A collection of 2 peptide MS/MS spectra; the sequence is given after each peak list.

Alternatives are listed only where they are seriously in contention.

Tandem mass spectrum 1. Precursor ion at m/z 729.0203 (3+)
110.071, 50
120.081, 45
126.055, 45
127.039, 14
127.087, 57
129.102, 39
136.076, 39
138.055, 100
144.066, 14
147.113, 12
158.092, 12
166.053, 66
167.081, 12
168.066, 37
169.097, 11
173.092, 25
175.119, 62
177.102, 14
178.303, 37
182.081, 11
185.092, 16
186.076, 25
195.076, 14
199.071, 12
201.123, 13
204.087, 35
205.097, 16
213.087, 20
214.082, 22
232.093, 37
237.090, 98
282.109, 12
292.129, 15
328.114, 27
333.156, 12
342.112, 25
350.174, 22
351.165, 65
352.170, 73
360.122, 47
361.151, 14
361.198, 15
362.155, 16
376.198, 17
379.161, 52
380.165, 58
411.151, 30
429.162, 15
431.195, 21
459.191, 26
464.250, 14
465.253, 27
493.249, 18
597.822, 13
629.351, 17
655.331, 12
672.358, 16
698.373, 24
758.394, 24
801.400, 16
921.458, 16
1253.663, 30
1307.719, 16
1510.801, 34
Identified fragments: 138.055 ox HexNAc fragment; 175.119 y1+; 110.071 H immonium; 168.066 ox HexNAc-2H2O; 204.087 ox HexNAc; 1510.801 Y1+; 186.076 ox HexNAc-H2O; 698.373 y5+; 1307.719 Y0+; 361.198 y2+; 144.066 ox HexNAc fragment; 597.822 y10++; 158.092 y1-NH3+
ID: IPATNITHVWR plus an N-glycan near 876 Da; its composition is open, taking the precursor as the M+1 isotope peak
Conf.: 90%

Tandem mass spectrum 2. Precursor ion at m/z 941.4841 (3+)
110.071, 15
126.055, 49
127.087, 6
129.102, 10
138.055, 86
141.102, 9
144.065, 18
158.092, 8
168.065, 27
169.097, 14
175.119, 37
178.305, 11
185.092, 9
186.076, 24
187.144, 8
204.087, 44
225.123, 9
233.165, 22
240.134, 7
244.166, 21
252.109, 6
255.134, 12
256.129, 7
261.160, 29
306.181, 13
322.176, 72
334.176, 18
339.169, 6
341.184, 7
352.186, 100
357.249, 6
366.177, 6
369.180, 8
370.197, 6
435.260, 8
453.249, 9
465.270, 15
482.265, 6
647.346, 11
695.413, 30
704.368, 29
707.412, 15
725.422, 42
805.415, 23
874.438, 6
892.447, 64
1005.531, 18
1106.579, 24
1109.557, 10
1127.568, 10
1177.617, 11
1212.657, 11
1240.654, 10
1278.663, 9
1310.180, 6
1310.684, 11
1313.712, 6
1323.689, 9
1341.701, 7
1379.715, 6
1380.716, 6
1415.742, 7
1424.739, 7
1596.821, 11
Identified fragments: 138.055 ox HexNAc fragment; 892.447 y10+; 204.087 ox HexNAc; 175.119 y1+; 704.368 y8+; 168.065 ox HexNAc-2H2O; 1106.579 y12+; 186.076 ox HexNAc-H2O; 805.415 y9+; 1005.531 y11+; 144.065 ox HexNAc fragment; 169.097 b2+; 1310.684 Y0++ 13C; 647.346 y7+; 1596.821 b16-H2O+; 1177.617 y13+; 1212.657 a12+; 1127.568 b11+; 1109.557 b11-H2O+; 1240.654 b12+; 141.102 a2+; 1278.663 y14+; 1323.689 b13-H2O+; 158.092 y1-NH3+; 1424.739 b14-H2O+; 1341.701 b13+; 240.134 b3+; 1380.716 y15+ 13C; 874.438 y10-H2O+; 1313.712 a13+; 1379.715 y15+; 1310.180 Y0++
ID: APAPERTTTTTLTTATISTGGSSVAAR with O-linked sugar of composition HexNAc1 (+203.079 Da); the site is not settled
Conf.: 90%

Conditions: The sample was prepared from Scylla paramamosain. Cleaved with trypsin. For these measurements the instrument was Orbitrap Fusion Lumos and fragmentation was done by HCD.